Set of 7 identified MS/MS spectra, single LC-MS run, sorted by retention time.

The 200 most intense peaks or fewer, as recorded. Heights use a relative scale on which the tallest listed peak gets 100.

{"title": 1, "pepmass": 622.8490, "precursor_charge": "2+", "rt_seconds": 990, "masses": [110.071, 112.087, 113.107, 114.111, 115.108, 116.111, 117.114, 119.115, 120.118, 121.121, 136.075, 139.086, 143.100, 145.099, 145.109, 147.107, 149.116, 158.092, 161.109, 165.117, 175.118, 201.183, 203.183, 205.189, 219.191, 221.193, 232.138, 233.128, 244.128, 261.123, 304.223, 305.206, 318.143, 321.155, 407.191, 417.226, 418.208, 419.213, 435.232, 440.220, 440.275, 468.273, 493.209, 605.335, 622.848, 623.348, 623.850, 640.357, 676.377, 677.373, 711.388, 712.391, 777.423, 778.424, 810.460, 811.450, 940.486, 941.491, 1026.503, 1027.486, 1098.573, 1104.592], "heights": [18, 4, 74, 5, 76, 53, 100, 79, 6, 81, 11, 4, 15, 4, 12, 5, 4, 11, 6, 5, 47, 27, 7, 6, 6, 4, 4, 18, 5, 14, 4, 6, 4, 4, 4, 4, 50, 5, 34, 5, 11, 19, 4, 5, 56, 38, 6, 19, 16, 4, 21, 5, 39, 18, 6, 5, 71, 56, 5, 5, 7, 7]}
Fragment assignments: 175.12 -> y(1), 435.23 -> y(3), 605.34 -> y(5), 676.38 -> y(6), 777.42 -> y(7), 468.27 -> b(1), 640.36 -> b(3), 711.39 -> b(4), 810.46 -> b(5), 158.09 -> y(1)-NH3, 321.16 -> y(2)-NH3, 418.21 -> y(3)-NH3, 440.28 -> a(1), 622.85 -> parent(2+), 233.13 -> int PY-CO, 244.13 -> int TAA, 261.12 -> int PY, 112.09 -> imm. R-NH3, 136.08 -> imm. Y, 113.11 -> tag reporter, 114.11 -> tag reporter, 115.11 -> tag reporter, 116.11 -> tag reporter, 117.11 -> tag reporter, 119.12 -> tag reporter, 120.12 -> tag reporter, 121.12 -> tag reporter, 419.21 -> y(3)-NH3 M+1, 623.35 -> parent(2+) M+1, 623.85 -> parent(2+) M+2, 712.39 -> b(4) M+1, 778.42 -> y(7) M+1
Sequence: (+304.21)-YTAAVPYR
Probability: 98%
Theoretical neutral mass: 1243.6868 Da
Mass error: -2.7 ppm
Intensity explained: 75%
Measured neutral mass: 1243.683 Da

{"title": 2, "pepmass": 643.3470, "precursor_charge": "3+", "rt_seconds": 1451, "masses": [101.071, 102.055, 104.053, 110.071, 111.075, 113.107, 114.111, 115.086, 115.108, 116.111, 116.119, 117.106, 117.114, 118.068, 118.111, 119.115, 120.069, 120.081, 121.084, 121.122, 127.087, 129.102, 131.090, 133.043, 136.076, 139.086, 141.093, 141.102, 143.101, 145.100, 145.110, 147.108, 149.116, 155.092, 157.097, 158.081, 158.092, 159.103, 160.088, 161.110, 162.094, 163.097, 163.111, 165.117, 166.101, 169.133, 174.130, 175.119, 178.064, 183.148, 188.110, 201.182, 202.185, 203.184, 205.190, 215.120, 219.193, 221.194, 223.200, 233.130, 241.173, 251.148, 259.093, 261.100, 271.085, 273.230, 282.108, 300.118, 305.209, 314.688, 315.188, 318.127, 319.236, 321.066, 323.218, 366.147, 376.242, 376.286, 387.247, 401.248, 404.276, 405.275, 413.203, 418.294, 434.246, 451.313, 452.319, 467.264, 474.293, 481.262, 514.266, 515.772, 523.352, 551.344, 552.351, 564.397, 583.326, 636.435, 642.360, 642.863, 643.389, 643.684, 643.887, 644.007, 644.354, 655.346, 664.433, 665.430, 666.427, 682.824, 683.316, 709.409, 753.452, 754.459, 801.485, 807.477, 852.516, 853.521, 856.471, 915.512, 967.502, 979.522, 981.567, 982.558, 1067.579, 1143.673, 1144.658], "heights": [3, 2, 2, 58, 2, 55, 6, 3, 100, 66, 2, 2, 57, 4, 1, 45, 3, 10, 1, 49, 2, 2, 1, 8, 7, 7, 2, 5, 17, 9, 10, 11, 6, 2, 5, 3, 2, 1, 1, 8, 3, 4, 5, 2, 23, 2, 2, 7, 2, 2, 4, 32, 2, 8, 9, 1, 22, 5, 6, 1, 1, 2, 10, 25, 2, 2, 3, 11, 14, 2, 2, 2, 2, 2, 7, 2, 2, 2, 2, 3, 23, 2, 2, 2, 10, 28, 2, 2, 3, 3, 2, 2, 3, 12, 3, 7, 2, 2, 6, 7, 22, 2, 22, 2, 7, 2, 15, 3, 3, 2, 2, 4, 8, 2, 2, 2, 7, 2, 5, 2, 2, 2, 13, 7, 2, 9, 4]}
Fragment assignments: 451.31 -> y(1), 564.40 -> y(2), 807.48 -> y(4), 967.50 -> y(5), 404.28 -> b(1), 551.34 -> b(2), 664.43 -> b(3), 801.49 -> b(4), 401.25 -> b(4)(2+), 481.26 -> b(5)(2+), 682.82 -> b(8)(2+), 376.29 -> a(1), 523.35 -> a(2), 636.44 -> a(3), 102.06 -> imm. E, 110.07 -> imm. H, 133.04 -> imm. C(cam), 305.21 -> tag ion, 113.11 -> tag reporter, 114.11 -> tag reporter, 115.11 -> tag reporter, 116.11 -> tag reporter, 116.12 -> tag reporter, 117.11 -> tag reporter, 117.11 -> tag reporter, 118.11 -> tag reporter, 119.12 -> tag reporter, 121.12 -> tag reporter, 111.08 -> imm. H M+1, 405.28 -> b(1) M+1, 452.32 -> y(1) M+1, 552.35 -> b(2) M+1, 665.43 -> b(3) M+1
Sequence: (+304.21)-VFLHC(+57.02)C(+57.02)NEIK(+304.21)
Probability: 99%
Theoretical neutral mass: 1927.0269 Da
Mass error: -4.0 ppm
Intensity explained: 53%
Measured neutral mass: 1927.019 Da

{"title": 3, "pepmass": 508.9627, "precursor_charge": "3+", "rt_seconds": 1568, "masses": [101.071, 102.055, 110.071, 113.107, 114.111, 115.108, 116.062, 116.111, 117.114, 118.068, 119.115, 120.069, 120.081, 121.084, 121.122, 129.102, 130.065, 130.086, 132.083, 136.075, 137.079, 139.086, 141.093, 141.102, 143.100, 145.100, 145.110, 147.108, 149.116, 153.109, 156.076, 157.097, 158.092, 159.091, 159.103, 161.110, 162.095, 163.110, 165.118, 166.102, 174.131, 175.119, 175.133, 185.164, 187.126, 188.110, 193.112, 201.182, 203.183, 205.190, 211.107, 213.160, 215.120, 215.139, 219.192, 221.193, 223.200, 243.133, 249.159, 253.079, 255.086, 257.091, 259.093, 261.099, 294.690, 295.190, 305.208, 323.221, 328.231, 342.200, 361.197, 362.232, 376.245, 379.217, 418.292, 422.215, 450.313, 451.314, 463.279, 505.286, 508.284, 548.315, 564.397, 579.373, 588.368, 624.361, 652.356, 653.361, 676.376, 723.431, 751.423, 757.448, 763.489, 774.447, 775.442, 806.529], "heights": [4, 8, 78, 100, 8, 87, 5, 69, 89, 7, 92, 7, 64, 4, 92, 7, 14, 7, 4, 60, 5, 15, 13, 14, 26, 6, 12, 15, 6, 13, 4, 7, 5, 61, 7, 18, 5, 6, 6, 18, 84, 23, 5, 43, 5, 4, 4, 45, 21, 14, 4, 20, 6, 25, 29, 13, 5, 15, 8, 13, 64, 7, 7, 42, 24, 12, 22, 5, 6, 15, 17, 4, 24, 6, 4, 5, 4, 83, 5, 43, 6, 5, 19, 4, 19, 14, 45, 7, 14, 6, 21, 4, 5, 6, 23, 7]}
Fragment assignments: 451.31 -> y(1), 588.37 -> y(2), 294.69 -> y(2)(2+), 774.45 -> y(3), 376.25 -> b(1), 505.29 -> b(2), 652.36 -> b(3), 751.42 -> b(4), 379.22 -> y(3)-NH3(2+), 624.36 -> a(3), 723.43 -> a(4), 102.06 -> imm. E, 110.07 -> imm. H, 159.09 -> imm. W, 305.21 -> tag ion, 113.11 -> tag reporter, 114.11 -> tag reporter, 115.11 -> tag reporter, 116.11 -> tag reporter, 117.11 -> tag reporter, 119.12 -> tag reporter, 121.12 -> tag reporter, 295.19 -> y(2)(2+) M+1, 653.36 -> b(3) M+1
Sequence: (+304.21)-AEFVWHK(+304.21)
Probability: 95%
Theoretical neutral mass: 1523.8710 Da
Mass error: -3.1 ppm
Intensity explained: 49%
Measured neutral mass: 1523.866 Da

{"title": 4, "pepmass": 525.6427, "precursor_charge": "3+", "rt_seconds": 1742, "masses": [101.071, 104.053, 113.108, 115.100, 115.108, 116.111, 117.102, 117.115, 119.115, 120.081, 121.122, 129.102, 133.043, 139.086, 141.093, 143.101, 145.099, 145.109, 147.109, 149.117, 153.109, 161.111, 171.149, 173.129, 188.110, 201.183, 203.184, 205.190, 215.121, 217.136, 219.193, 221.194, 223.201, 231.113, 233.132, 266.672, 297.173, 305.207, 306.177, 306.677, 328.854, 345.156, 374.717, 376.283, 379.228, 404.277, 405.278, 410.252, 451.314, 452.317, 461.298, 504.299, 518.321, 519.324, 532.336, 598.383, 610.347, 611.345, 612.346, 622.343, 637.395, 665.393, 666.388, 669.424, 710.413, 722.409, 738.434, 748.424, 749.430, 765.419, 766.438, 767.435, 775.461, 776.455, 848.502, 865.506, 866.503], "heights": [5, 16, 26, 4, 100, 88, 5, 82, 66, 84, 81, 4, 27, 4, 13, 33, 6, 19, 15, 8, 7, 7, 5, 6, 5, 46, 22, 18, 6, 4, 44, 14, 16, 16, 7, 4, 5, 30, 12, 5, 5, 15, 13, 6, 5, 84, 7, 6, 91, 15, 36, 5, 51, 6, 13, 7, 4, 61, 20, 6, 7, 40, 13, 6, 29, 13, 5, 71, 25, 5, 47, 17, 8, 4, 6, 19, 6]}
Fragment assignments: 451.31 -> y(1), 611.35 -> y(2), 306.18 -> y(2)(2+), 710.41 -> y(3), 404.28 -> b(1), 461.30 -> b(2), 518.32 -> b(3), 665.39 -> b(4), 766.44 -> b(5), 865.51 -> b(6), 748.42 -> b(5)-H2O, 376.28 -> a(1), 637.40 -> a(4), 133.04 -> imm. C(cam), 113.11 -> tag reporter, 115.11 -> tag reporter, 116.11 -> tag reporter, 117.10 -> tag reporter, 117.12 -> tag reporter, 119.12 -> tag reporter, 121.12 -> tag reporter, 306.68 -> y(2)(2+) M+1, 405.28 -> b(1) M+1, 452.32 -> y(1) M+1, 519.32 -> b(3) M+1, 612.35 -> y(2) M+1, 749.43 -> b(5)-H2O M+1, 767.44 -> b(5) M+1, 866.50 -> b(6) M+1
Sequence: (+304.21)-VGGFTVVC(+57.02)K(+304.21)
Probability: 99%
Theoretical neutral mass: 1573.9112 Da
Mass error: -3.1 ppm
Intensity explained: 65%
Measured neutral mass: 1573.906 Da

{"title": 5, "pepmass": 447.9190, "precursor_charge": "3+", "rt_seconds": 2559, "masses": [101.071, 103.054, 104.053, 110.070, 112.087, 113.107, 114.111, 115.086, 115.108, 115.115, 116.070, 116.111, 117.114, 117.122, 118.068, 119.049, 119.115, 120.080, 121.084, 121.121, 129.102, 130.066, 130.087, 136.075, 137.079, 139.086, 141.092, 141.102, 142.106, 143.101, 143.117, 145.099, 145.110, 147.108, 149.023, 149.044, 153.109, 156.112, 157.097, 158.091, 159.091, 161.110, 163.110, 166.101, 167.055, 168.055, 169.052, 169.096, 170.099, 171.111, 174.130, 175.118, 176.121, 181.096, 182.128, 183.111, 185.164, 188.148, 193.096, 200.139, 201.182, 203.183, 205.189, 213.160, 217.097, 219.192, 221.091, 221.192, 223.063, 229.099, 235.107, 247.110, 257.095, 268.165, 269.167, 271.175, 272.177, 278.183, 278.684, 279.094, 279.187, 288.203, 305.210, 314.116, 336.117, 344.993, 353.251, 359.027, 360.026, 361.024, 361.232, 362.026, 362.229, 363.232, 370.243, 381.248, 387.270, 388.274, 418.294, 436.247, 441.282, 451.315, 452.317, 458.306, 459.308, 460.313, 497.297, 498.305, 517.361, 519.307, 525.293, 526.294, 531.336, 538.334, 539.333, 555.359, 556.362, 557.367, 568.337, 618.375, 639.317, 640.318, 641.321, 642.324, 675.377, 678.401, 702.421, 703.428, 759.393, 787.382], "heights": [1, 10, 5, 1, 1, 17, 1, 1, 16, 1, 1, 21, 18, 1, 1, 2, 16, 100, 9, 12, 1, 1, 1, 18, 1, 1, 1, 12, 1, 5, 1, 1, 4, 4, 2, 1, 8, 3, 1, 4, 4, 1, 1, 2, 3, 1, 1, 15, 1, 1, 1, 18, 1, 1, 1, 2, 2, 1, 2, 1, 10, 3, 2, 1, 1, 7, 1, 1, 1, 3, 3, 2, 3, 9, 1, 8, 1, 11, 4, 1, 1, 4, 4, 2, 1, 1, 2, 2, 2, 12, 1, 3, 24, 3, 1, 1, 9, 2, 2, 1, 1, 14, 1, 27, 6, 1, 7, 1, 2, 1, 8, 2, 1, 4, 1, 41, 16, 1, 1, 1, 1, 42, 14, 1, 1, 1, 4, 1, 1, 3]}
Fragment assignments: 175.12 -> y(1), 288.20 -> y(2), 387.27 -> y(3), 458.31 -> y(4), 555.36 -> y(5), 278.18 -> y(5)(2+), 702.42 -> y(6), 362.23 -> b(1), 525.29 -> b(2), 640.32 -> b(3), 787.38 -> b(4), 158.09 -> y(1)-NH3, 271.18 -> y(2)-NH3, 370.24 -> y(3)-NH3, 441.28 -> y(4)-NH3, 538.33 -> y(5)-NH3, 497.30 -> a(2), 759.39 -> a(4), 141.10 -> int PA-CO, 143.12 -> int AV-CO, 169.10 -> int PA, 171.11 -> int AV, 185.16 -> int VL-CO, 213.16 -> int VL, 268.17 -> int PAV, 279.09 -> int YD, 381.25 -> int PAVL, 112.09 -> imm. R-NH3, 136.08 -> imm. Y, 305.21 -> tag ion, 113.11 -> tag reporter, 114.11 -> tag reporter, 115.11 -> tag reporter, 115.12 -> tag reporter, 116.11 -> tag reporter, 117.11 -> tag reporter, 117.12 -> tag reporter, 119.12 -> tag reporter, 121.12 -> tag reporter, 137.08 -> imm. Y M+1, 142.11 -> int PA-CO M+1, 170.10 -> int PA M+1, 176.12 -> y(1) M+1, 269.17 -> int PAV M+1, 272.18 -> y(2)-NH3 M+1, 278.68 -> y(5)(2+) M+1, 279.19 -> y(5)(2+) M+2, 363.23 -> b(1) M+1, 388.27 -> y(3) M+1, 459.31 -> y(4) M+1, 460.31 -> y(4) M+2, 498.31 -> a(2) M+1, 526.29 -> b(2) M+1, 539.33 -> y(5)-NH3 M+1, 556.36 -> y(5) M+1, 557.37 -> y(5) M+2, 641.32 -> b(3) M+1, 642.32 -> b(3) M+2, 703.43 -> y(6) M+1
Sequence: (+304.21)-GYDFPAVLR
Probability: 99%
Theoretical neutral mass: 1340.7395 Da
Mass error: -3.3 ppm
Intensity explained: 62%
Measured neutral mass: 1340.735 Da

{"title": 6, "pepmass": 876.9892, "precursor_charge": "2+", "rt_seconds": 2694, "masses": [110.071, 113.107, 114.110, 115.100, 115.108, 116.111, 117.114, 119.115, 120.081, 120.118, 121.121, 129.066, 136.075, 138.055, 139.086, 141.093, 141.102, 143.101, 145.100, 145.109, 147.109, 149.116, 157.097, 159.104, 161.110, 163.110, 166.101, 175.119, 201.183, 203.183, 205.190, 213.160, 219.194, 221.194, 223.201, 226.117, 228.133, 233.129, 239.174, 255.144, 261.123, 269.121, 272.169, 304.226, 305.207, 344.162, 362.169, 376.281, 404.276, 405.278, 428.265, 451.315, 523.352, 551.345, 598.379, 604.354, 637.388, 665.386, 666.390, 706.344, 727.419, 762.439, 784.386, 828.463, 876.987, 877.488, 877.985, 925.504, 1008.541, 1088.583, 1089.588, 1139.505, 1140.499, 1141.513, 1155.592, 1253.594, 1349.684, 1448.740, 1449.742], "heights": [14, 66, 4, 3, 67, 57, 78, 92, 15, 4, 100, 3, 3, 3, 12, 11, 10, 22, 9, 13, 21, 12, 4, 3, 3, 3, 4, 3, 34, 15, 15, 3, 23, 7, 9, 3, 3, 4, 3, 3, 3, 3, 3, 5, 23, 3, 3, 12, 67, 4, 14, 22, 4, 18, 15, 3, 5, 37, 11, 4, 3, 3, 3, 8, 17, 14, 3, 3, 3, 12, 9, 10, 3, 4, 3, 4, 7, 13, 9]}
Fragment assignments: 451.32 -> y(1), 598.38 -> y(2), 727.42 -> y(3), 828.46 -> y(4), 1088.58 -> y(6), 1349.68 -> y(8), 404.28 -> b(1), 551.35 -> b(2), 665.39 -> b(3), 762.44 -> b(4), 925.50 -> b(5), 1155.59 -> b(7), 1008.54 -> b(6)-H2O, 376.28 -> a(1), 523.35 -> a(2), 637.39 -> a(3), 876.99 -> parent(2+), 362.17 -> int PYT, 136.08 -> imm. Y, 305.21 -> tag ion, 113.11 -> tag reporter, 114.11 -> tag reporter, 115.11 -> tag reporter, 116.11 -> tag reporter, 117.11 -> tag reporter, 119.12 -> tag reporter, 120.12 -> tag reporter, 121.12 -> tag reporter, 405.28 -> b(1) M+1, 666.39 -> b(3) M+1, 877.49 -> parent(2+) M+1, 877.99 -> parent(2+) M+2, 1089.59 -> y(6) M+1
Sequence: (+304.21)-VFNPYTEFK(+304.21)
Probability: 99%
Theoretical neutral mass: 1751.9708 Da
Mass error: -4.0 ppm
Intensity explained: 68%
Measured neutral mass: 1751.964 Da

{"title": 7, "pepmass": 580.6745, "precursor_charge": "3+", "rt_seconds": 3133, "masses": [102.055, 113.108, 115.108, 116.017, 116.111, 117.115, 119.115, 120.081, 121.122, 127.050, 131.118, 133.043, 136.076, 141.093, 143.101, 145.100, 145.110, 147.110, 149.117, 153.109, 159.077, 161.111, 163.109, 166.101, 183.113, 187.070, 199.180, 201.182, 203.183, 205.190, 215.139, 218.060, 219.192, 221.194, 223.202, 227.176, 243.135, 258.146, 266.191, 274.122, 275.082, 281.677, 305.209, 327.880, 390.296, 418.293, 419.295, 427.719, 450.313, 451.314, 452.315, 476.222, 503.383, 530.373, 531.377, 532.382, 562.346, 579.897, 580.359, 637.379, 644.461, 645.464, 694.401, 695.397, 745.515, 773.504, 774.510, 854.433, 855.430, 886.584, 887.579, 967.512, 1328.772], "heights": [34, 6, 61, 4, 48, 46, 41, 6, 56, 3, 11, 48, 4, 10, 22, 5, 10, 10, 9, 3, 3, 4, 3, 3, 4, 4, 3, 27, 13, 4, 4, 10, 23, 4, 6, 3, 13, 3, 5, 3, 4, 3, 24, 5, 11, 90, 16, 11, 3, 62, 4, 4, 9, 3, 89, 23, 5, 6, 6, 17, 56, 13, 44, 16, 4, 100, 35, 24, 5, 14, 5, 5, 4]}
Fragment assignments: 451.31 -> y(1), 637.38 -> y(3), 694.40 -> y(4), 854.43 -> y(5), 427.72 -> y(5)(2+), 967.51 -> y(6), 418.29 -> b(1), 531.38 -> b(2), 644.46 -> b(3), 773.50 -> b(4), 886.58 -> b(5), 562.35 -> y(2)-H2O, 281.68 -> y(2)-H2O(2+), 390.30 -> a(1), 503.38 -> a(2), 159.08 -> int GE-CO, 187.07 -> int GE, 199.18 -> int LL-CO, 215.14 -> int LE-CO, 218.06 -> int C(+57.02)G, 227.18 -> int LL, 243.14 -> int LE, 274.12 -> int LC(+57.02), 102.06 -> imm. E, 133.04 -> imm. C(cam), 305.21 -> tag ion, 113.11 -> tag reporter, 115.11 -> tag reporter, 116.11 -> tag reporter, 117.12 -> tag reporter, 119.12 -> tag reporter, 121.12 -> tag reporter, 419.30 -> b(1) M+1, 452.32 -> y(1) M+1, 532.38 -> b(2) M+1, 645.46 -> b(3) M+1, 774.51 -> b(4) M+1, 855.43 -> y(5) M+1
Sequence: (+304.21)-ILLELC(+57.02)GGEK(+304.21)
Probability: 99%
Theoretical neutral mass: 1739.0113 Da
Mass error: -5.5 ppm
Intensity explained: 80%
Measured neutral mass: 1739.002 Da

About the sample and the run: Proteins were proteolysed with trypsin. MS used: Q Exactive.